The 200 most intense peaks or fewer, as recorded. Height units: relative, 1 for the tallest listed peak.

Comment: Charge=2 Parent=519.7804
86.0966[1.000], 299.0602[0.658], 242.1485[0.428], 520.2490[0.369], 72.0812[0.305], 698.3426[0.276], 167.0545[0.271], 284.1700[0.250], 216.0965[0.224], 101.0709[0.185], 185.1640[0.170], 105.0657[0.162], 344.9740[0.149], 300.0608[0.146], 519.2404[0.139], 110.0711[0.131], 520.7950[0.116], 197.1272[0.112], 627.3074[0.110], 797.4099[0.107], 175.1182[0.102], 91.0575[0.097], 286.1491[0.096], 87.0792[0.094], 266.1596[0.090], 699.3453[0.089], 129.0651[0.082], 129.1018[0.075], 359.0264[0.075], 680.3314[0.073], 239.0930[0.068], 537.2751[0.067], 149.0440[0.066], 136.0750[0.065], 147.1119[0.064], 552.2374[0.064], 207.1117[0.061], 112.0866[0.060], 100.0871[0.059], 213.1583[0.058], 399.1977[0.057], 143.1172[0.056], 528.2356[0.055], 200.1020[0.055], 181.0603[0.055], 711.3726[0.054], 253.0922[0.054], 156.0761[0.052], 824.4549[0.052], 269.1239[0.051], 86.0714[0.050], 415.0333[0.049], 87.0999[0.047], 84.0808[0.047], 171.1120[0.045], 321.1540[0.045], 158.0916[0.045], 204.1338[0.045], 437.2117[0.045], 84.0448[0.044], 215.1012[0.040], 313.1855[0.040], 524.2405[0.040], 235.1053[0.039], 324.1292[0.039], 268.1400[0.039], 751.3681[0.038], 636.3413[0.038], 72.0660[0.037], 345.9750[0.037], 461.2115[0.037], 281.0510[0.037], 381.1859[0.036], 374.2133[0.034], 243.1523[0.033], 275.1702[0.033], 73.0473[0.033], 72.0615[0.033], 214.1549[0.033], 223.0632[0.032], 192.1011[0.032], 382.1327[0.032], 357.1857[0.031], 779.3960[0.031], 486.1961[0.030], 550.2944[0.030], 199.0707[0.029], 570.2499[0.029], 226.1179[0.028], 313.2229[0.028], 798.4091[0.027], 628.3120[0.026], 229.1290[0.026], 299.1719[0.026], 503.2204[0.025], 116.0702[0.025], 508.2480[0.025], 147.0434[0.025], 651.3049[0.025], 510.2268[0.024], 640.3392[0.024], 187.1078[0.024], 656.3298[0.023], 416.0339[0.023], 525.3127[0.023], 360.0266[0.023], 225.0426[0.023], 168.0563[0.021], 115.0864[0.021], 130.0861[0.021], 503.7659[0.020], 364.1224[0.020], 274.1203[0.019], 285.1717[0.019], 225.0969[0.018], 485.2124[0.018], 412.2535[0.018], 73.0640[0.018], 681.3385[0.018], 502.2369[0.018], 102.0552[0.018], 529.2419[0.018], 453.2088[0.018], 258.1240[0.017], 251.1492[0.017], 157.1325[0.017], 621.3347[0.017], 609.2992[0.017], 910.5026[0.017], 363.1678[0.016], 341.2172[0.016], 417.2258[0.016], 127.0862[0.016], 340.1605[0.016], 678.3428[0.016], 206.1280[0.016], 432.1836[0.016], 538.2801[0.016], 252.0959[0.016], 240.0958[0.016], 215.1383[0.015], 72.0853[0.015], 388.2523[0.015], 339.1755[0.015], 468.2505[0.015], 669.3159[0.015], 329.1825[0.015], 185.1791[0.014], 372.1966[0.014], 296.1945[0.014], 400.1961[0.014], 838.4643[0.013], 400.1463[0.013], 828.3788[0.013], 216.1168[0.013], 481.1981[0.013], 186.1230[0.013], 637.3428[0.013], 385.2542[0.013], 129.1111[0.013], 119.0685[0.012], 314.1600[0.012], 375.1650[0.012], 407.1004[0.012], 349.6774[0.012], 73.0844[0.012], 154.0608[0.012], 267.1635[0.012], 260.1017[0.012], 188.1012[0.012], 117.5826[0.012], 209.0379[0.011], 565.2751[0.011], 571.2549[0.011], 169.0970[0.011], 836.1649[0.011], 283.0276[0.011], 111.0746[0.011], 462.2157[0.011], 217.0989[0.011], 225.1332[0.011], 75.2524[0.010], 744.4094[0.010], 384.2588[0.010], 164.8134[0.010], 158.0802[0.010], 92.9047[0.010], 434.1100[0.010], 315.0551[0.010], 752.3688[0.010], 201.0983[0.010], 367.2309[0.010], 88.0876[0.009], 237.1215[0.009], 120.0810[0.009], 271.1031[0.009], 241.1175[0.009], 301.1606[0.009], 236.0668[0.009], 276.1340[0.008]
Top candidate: GALVAVEDHK - 99%
Chemical formula: C45H75N13O15 | Monoisotopic mass: 1037.5506 Da | Error: -4.1 ppm | Explained intensity: 38% | Bond coverage: 8 of 9 | Protein's organism: Nitrospira moscoviensis | Residues whose order the peaks leave open: G1-A2
Peak annotations: Imm-V at 72.0812, Imm-E-H2O at 84.0448, Imm-K-NH3 at 84.0808, Imm-L/I at 86.0966, Imm-L/I isotope at 87.0999, a2 at 101.0709, Imm-E at 102.0552, Imm-H at 110.0711, Imm-H isotope at 111.0746, b2 at 129.0651, y1-H2O at 129.1018, y1-NH3 at 130.0861, y1 at 147.1119, a3 at 214.1549, b3 at 242.1485, b3 isotope at 243.1523, y2-H2O at 266.1596, y2-H2O isotope at 267.1635, y2 at 284.1700, y2 isotope at 285.1717, a4 at 313.2229, y5 2+ at 314.1600, b4 at 341.2172, y6 2+ at 349.6774, internal-EDH-H2O at 364.1224, y3-H2O at 381.1859, internal-EDH at 382.1327, a5 at 384.2588, y3 at 399.1977, b5 at 412.2535, internal-VEDH at 481.1981, y4-H2O at 510.2268, y4 at 528.2356, y4 isotope at 529.2419, y5-H2O at 609.2992, y5 at 627.3074, y5 isotope at 628.3120, y6-H2O at 680.3314, y6-H2O isotope at 681.3385, y6 at 698.3426, y6 isotope at 699.3453, y7-H2O at 779.3960, y7 at 797.4099, y7 isotope at 798.4091, y8 at 910.5026
Further peaks fit a co-eluting peptide: SQIADHLAGK, 2+, precursor 520.28. Ions: y2 at 204.1338, b2 at 216.0965, y3 at 275.1702, b3 at 329.1825, y4 at 388.2523, y5 at 525.3127, y6 at 640.3392, y7 at 711.3726, y8 at 824.4549

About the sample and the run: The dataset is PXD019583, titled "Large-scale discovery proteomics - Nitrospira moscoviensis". The sample under study is from Nitrospira moscoviensis. Conditions of this sample: run type: fraction series; strain: M-1; genome: NZ_CP011801.1; material: cells; medium: NOB mineral salts medium with nitrite; setting: membrane bioreactor, steady state; extract: soluble protein fraction, high pH reversed-phase fractionated; fraction: high pH fraction 2. Digestion protease: trypsin. The instrument used was Q Exactive.